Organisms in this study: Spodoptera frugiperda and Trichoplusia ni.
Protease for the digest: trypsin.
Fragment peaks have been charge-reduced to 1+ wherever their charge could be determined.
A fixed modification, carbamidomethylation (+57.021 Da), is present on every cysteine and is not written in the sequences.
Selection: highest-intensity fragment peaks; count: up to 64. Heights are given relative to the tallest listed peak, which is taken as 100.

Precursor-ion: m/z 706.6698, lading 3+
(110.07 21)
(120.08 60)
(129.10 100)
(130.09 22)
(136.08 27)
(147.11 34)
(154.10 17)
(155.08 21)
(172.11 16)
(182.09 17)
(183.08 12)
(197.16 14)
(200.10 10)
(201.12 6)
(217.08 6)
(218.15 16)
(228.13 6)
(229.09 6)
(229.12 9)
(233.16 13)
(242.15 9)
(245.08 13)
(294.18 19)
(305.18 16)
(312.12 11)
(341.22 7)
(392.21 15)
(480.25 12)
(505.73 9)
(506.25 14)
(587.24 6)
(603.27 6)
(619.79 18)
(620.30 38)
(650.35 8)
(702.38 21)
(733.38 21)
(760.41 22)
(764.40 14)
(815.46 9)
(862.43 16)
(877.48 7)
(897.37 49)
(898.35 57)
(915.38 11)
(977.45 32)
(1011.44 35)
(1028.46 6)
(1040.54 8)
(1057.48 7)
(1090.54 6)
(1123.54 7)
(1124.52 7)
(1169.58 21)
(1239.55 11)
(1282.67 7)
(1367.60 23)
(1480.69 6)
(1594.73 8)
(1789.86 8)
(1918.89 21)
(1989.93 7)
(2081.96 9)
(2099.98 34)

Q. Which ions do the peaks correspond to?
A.
m/z 147.11: y1 +K
m/z 218.15: y2 +A
m/z 305.18: y3 +S
m/z 392.21: y4 +S
m/z 506.25: y5 +N
m/z 620.30: y6 +N
m/z 733.38: y7 +L
m/z 862.43: y8 +E
m/z 977.45: y9 +D
m/z 1090.54: y10 +L
m/z 1789.86: y16
m/z 1918.89: y17 +E
m/z 1989.93: y18 +A
m/z 200.10: b2 +QA
m/z 915.38: b8
m/z 1028.46: b9 +L
m/z 129.10: y1-H2O
m/z 130.09: y1-NH3
m/z 201.12: y2-NH3
m/z 603.27: y6-NH3
m/z 182.09: b2-H2O
m/z 183.08: b2-NH3
m/z 312.12: b3-NH3
m/z 897.37: b8-H2O
m/z 898.35: b8-NH3
m/z 1011.44: b9-NH3
m/z 505.73: b9-H2O^2+
m/z 1123.54: b10-H2O
m/z 1124.52: b10-NH3
m/z 1239.55: b11-NH3
m/z 619.79: b11-H2O^2+
m/z 1367.60: b12-H2O
m/z 1480.69: b13-H2O
m/z 1594.73: b14-H2O
m/z 172.11: a2
m/z 217.08: internal DE-CO
m/z 228.13: internal LN
m/z 229.09: internal NN
m/z 229.12: internal DL
m/z 245.08: internal DE

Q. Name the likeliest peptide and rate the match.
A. QAEAERDDLLDELNNSSAK, 99%

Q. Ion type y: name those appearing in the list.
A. y1, y2, y3, y4, y5, y6, y7, y8, y9, y10, y16, y17 and y18.

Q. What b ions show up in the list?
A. b2, b8 and b9.